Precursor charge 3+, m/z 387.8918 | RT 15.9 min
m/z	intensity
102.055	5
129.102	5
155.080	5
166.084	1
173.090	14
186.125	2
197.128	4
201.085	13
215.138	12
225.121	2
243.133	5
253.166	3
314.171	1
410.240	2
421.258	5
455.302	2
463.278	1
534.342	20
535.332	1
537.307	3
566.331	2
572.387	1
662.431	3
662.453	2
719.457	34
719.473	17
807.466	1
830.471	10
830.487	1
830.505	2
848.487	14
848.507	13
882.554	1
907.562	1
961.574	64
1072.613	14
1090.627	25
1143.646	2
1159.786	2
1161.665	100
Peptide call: AELEGKLRVF
Assignment confidence: 0.99
Mods: none | Precursor error: -1.5 ppm | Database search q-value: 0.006 | Protein: TNF receptor-associated factor 1 (TRAF1, Q13077) | Location: 188-197 | Observed mass: 1160.654 Da
Matched peaks:
1161.665 → prec
961.574 → y8
719.457 → y6
1090.627 → y9
534.342 → y4
173.090 → a2
1072.613 → y9-H2O
201.085 → b2
848.507 → y7
215.138 → internal EL-CO
243.133 → internal EL
421.258 → y3
102.055 → immonium E
662.431 → y5
537.307 → y9-NH3++
186.125 → internal GK
314.171 → b3
166.084 → y1
830.487 → y7-H2O

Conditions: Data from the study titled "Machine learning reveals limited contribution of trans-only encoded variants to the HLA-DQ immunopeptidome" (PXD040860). Sampled organism(s): Homo sapiens. The sample: run type: fraction series; strain: IHW09090; material: HLA-homozygous B lymphoblastoid cells; medium: RPMI with 15% fetal bovine serum and sodium pyruvate; extract: HLA-DQ-bound peptides (SPVL3 antibody affinity eluate); fraction: RP-HPLC fraction 21. These peptides were analyzed without prior protease digestion. Mass spectrometer: TripleTOF 5600.